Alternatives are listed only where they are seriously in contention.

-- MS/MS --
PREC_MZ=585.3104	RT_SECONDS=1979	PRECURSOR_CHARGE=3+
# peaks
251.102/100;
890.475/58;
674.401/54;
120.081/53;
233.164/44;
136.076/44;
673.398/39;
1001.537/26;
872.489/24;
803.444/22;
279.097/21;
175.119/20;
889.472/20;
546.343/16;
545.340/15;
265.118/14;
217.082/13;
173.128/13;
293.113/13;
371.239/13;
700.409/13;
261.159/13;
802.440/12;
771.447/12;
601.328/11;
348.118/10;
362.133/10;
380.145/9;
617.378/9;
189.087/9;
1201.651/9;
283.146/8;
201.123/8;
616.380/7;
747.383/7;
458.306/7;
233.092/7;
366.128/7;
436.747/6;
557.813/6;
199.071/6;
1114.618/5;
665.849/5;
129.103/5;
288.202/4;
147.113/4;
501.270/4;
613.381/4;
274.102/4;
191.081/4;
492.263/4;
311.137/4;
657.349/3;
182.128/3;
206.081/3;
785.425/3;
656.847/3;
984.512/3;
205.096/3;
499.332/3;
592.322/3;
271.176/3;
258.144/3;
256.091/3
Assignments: [(175.119, "y1+ +R"), (371.239, "y3+ +PV"), (499.332, "y4+ +K"), (613.381, "y5+ +N"), (700.409, "y6+ +S"), (771.447, "y7+ +A"), (872.489, "y8+ +T"), (436.747, "y8++"), (1001.537, "y9+ +E"), (501.270, "y9++"), (1114.618, "y10+ +I"), (557.813, "y10++"), (1201.651, "y11+ +S"), (601.328, "y11++"), (665.849, "y12++ +E"), (747.383, "y13++ +Y"), (261.159, "b2+ +LF"), (984.512, "y9-NH3+"), (492.263, "y9-H2O++"), (592.322, "y11-H2O++"), (656.847, "y12-H2O++"), (233.164, "a2+"), (362.133, "internal-YES-H2O"), (380.145, "internal-YES"), (120.081, "Imm-F"), (136.076, "Imm-Y"), (657.349, "y12-H2O++ iso1")]
Suggested sequence: LFYESIETASNKPVR - toss-up, 50%; else LFYESLETASNKPVR - toss-up, 50%
Precursor neutral mass: 1752.909 Da

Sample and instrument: The enzyme used for digestion was trypsin. Instrument: Q Exactive, HCD.